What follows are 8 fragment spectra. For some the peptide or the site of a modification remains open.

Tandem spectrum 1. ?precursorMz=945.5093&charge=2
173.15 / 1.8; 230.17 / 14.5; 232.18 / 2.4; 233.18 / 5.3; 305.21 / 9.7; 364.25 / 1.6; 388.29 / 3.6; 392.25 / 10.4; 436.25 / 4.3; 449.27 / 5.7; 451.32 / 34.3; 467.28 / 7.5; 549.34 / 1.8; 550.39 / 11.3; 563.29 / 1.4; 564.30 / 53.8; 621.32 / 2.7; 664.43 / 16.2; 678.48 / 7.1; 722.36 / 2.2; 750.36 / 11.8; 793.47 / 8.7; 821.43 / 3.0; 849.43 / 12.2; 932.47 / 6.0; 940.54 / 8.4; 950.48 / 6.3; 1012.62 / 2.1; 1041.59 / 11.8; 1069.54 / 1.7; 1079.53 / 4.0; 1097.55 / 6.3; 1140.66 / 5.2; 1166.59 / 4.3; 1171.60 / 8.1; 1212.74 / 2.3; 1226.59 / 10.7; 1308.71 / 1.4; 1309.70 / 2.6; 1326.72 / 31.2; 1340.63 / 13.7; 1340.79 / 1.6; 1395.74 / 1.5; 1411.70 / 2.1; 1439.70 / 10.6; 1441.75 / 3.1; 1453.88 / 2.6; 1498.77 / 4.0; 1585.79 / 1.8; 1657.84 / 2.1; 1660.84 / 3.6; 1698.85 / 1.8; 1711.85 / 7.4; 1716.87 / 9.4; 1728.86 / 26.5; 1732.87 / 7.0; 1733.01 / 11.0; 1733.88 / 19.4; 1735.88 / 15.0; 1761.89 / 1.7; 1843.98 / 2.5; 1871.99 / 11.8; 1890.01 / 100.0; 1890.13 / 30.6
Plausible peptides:
1. (+304.21)-SGN(+0.98)GEVTFENVK(+304.21) (confidence 0.99)
Mass error: +0.7 ppm | Organism: Python bivittatus | Residues whose order the peaks leave open: none
Fragment ions:
  305.21 tag ion
  364.25 a1
  392.25 b1
  449.27 b2
  451.32 y1
  550.39 y2
  564.30 b3
  621.32 b4
  664.43 y3
  722.36 a5
  750.36 b5
  793.47 y4
  821.43 a6
  849.43 b6
  932.47 b7-H2O
  940.54 y5
  950.48 b7
  1041.59 y6
  1069.54 a8
  1079.53 b8-H2O
  1097.55 b8
  1140.66 y7
  1226.59 b9
  1308.71 y9-H2O
  1309.70 y9-NH3
  1326.72 y9
  1340.63 b10
  1411.70 a11
  1439.70 b11
  1441.75 y10
  1498.77 y11
  1890.01 p

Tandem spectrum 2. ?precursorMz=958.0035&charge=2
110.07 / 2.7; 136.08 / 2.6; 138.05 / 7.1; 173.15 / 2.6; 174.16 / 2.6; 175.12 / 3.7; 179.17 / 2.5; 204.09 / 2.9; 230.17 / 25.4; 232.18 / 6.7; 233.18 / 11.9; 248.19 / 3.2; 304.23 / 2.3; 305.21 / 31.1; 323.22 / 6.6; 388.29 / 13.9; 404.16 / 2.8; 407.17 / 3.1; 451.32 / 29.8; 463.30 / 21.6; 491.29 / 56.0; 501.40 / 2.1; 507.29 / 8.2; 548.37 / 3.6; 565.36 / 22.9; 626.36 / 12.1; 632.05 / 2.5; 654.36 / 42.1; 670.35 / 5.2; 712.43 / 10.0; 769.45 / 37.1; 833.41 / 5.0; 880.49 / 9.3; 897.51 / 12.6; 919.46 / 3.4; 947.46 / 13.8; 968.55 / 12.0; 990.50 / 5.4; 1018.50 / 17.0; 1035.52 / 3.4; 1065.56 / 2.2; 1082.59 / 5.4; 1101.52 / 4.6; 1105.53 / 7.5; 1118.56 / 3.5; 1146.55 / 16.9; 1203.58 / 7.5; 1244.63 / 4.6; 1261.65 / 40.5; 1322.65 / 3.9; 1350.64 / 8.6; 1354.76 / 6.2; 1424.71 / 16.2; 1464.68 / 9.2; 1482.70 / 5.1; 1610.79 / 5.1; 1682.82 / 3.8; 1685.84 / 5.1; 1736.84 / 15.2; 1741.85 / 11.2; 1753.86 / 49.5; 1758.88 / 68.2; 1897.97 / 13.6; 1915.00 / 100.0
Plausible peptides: unidentified

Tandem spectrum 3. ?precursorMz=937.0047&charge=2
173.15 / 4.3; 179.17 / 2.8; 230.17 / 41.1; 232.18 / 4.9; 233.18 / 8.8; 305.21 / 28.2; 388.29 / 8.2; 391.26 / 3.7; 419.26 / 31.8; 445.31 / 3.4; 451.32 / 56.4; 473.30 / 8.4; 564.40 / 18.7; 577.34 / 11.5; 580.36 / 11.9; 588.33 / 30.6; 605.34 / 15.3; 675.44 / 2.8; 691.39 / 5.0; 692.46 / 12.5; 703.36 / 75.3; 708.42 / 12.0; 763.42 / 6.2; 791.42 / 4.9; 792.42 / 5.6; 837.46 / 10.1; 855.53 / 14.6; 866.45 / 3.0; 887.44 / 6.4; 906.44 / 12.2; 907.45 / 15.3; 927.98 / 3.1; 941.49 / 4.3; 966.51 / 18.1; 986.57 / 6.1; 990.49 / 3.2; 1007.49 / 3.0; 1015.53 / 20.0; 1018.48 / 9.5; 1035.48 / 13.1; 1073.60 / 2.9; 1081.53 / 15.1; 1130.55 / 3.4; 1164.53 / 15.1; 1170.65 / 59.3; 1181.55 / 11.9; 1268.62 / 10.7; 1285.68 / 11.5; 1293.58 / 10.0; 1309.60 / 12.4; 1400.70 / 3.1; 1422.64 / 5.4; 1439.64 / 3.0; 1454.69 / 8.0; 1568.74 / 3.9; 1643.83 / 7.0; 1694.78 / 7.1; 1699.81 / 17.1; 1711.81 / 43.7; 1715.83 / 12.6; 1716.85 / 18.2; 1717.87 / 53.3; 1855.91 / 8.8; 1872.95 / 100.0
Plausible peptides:
1. (+304.21)-PADDPSMYQLK(+304.21) (confidence 0.99)
Mass error: +0.0 ppm | Organism: Python bivittatus | Residues whose order the peaks leave open: P1-A2
Fragment ions:
  305.21 tag ion
  445.31 a2
  451.32 y1
  473.30 b2
  564.40 y2
  588.33 b3
  675.44 y3-NH3
  692.46 y3
  703.36 b4
  855.53 y4
  887.44 b6
  986.57 y5
  990.49 a7
  1018.48 b7
  1073.60 y6
  1170.65 y7
  1181.55 b8
  1285.68 y8
  1309.60 b9
  1400.70 y9

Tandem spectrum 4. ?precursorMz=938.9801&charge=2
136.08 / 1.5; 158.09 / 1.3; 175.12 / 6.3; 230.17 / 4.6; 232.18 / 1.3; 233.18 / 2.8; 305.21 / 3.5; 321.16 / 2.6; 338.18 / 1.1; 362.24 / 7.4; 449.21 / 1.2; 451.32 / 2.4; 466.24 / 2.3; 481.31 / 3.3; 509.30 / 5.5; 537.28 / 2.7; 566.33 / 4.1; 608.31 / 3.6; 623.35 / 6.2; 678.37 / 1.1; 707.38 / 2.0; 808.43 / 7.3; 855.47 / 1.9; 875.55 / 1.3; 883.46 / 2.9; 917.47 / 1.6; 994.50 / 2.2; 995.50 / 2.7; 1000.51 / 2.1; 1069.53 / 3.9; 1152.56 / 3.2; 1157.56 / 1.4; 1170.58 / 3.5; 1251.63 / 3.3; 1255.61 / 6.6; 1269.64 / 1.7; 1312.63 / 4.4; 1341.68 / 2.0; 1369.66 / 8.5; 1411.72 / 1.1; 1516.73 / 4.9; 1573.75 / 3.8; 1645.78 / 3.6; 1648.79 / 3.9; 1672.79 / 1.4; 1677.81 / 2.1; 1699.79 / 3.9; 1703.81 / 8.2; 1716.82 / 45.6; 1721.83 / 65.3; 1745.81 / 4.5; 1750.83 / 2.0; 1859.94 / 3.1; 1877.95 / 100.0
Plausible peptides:
1. (+304.21)-GFGGPYGETVAAGAYR (confidence 0.99)
Mass error: +0.9 ppm | Organism: Python bivittatus | Residues whose order the peaks leave open: G7-E8, G13-A14
Fragment ions:
  136.08 imm Y
  158.09 y1-NH3
  175.12 y1
  305.21 tag ion
  321.16 y2-NH3
  338.18 y2
  362.24 b1
  449.21 y4-NH3
  466.24 y4
  481.31 a2
  509.30 b2
  537.28 y5
  566.33 b3
  608.31 y6
  623.35 b4
  707.38 y7
  808.43 y8
  855.47 a6
  883.46 b6
  994.50 y10
  995.50 y10 M+1
  1069.53 b8
  1152.56 b9-H2O
  1157.56 y11
  1170.58 b9
  1251.63 b10-H2O
  1269.64 b10
  1411.72 b12

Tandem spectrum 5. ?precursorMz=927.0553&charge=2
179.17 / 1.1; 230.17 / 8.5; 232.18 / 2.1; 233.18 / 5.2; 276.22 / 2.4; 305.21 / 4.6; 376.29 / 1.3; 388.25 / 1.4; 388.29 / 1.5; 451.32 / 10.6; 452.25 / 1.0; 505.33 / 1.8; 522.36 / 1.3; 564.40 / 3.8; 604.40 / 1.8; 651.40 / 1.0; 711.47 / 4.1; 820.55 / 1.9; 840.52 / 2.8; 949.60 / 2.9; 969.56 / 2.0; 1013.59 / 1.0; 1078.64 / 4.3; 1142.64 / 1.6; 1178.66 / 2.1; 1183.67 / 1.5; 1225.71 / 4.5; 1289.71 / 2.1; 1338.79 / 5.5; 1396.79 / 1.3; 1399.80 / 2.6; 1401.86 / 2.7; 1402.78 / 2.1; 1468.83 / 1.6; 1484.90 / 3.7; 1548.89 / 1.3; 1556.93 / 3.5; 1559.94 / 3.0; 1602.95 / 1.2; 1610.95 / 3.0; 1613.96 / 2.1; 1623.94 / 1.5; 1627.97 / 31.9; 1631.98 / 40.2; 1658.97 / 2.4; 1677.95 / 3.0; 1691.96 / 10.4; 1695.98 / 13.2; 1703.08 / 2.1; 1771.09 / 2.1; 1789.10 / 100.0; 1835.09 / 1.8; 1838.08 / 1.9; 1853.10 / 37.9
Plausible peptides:
1. (+304.21)-M(+15.99)K(+304.21)EEFLK(+304.21) (confidence 0.90)
Mass error: +0.6 ppm | Organism: Python bivittatus | Residues whose order the peaks leave open: none
Fragment ions:
  305.21 tag ion
  451.32 y1
  452.25 b1
  564.40 y2
  711.47 y3
  820.55 b2-CH4SO
  840.52 y4
  949.60 b3-CH4SO
  969.56 y5
  1013.59 b3
  1078.64 b4-CH4SO
  1142.64 b4
  1225.71 b5-CH4SO
  1289.71 b5
  1338.79 b6-CH4SO
  1401.86 y6
  1402.78 b6
  1853.10 p

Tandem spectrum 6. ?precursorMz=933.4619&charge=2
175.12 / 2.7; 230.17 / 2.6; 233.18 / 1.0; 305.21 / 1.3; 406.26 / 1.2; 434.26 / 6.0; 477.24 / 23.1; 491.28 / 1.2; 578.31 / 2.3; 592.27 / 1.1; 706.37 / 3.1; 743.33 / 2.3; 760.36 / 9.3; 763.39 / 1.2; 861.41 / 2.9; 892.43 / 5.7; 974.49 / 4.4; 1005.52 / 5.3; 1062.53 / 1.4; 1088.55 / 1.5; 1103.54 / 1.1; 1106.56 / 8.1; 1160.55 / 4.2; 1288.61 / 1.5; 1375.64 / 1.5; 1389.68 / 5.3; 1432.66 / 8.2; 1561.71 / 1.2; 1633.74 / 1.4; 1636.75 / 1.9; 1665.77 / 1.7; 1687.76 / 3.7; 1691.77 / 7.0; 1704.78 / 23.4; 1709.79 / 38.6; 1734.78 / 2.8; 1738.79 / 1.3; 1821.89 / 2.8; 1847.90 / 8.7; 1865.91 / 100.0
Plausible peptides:
1. (+304.21)-EGSQGELTPAN(+0.98)SQSR (confidence 0.99)
Mass error: +0.3 ppm | Organism: Python bivittatus | Residues whose order the peaks leave open: P9-A10, S12-S14
Fragment ions:
  175.12 y1
  305.21 tag ion
  406.26 a1
  434.26 b1
  477.24 y4
  491.28 b2
  578.31 b3
  592.27 y5
  706.37 b4
  743.33 y7-NH3
  760.36 y7
  763.39 b5
  861.41 y8
  892.43 b6
  974.49 y9
  1005.52 b7
  1088.55 b8-H2O
  1103.54 y10
  1106.56 b8
  1160.55 y11
  1288.61 y12
  1375.64 y13
  1389.68 b11
  1432.66 y14
  1865.91 p

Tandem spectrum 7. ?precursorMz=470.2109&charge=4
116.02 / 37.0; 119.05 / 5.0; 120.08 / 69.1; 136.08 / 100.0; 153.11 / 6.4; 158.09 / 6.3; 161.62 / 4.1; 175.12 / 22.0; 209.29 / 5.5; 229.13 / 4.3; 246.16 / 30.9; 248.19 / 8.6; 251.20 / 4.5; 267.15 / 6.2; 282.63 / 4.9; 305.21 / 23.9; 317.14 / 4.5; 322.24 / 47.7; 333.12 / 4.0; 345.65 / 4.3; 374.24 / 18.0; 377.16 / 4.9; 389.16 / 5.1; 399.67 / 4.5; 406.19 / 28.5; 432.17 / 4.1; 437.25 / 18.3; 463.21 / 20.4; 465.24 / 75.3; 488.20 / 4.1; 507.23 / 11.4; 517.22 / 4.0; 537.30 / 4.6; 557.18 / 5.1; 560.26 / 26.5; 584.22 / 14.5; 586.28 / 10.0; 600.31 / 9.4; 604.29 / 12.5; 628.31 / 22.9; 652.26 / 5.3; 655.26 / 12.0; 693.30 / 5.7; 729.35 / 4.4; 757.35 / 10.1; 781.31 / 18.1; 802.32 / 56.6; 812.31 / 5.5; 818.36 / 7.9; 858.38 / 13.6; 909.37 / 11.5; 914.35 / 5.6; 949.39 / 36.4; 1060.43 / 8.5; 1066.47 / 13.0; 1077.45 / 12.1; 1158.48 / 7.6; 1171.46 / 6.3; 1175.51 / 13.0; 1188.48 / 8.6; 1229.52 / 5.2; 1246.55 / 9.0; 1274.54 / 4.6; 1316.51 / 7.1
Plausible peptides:
1. (+304.21)-C(+57.02)YEQFFAPTC(+57.02)AR, carrying an aluminium ion in place of three protons (+23.958 Da) at an undetermined site (confidence 0.90)
Organism: Python bivittatus
Fragment ions:
  120.08 imm F
  136.08 imm Y
  158.09 y1-NH3
  175.12 y1
  229.13 y2-NH3
  246.16 y2
  305.21 tag ion
  333.12 int. TC(+57.02)A
  389.16 y3-NH3
  406.19 y3
  437.25 a1
  465.24 b1
  507.23 y4
  586.28 y5-H2O
  600.31 a2
  604.29 y5
  628.31 b2
  781.31 b3
  909.37 b4
  1246.55 a7
  1274.54 b7

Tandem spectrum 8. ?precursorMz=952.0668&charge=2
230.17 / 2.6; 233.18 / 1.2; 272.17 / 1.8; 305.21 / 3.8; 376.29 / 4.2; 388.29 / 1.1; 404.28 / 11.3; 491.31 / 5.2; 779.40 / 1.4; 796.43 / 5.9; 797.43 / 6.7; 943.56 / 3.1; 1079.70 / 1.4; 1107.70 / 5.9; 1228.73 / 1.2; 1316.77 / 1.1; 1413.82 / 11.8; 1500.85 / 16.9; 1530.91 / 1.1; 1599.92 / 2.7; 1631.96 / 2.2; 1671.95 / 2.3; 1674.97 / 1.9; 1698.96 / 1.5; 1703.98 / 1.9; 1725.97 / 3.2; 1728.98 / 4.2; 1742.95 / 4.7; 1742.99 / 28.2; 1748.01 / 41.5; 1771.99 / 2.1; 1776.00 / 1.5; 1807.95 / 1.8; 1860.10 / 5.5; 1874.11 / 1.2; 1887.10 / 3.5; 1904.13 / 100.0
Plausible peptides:
1. (+304.21)-VSPSK(+304.21)PPSAATPR (confidence 0.90)
Mass error: +0.3 ppm | Organism: Python bivittatus | Residues whose order the peaks leave open: P3-S4, P6-A10, P12-R13
Fragment ions:
  272.17 y2
  305.21 tag ion
  376.29 a1
  404.28 b1
  491.31 b2
  779.40 y8-NH3
  796.43 y8
  1079.70 a5
  1107.70 b5
  1228.73 y9
  1530.91 b10
  1631.96 b11

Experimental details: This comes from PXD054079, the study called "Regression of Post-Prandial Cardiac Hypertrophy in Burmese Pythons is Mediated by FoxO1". The origin of the sample is Python bivittatus. The protease used was trypsin. The measurements were made on Q Exactive HF-X. Charge deconvolution was applied to those fragments whose charge was readable.